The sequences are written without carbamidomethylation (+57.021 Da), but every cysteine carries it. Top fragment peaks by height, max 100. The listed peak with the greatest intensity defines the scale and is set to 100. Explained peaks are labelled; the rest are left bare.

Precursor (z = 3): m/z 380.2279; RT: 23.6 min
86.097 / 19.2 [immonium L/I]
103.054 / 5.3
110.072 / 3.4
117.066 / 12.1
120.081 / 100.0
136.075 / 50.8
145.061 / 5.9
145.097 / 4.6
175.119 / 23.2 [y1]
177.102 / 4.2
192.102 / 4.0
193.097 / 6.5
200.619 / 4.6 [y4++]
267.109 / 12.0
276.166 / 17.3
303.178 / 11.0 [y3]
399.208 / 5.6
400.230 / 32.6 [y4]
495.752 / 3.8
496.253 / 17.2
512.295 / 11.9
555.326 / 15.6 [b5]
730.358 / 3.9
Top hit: IVRGELAPGAR (0.90)
Formula: C49H87N17O14
Intensity explained: 28%
Cleavages seen: 4 of 10

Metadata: Biological source: Microbacterium sp. Experimental condition: strain: Viu2A. Cleaved with trypsin. Instrument for these spectra: Q Exactive HF.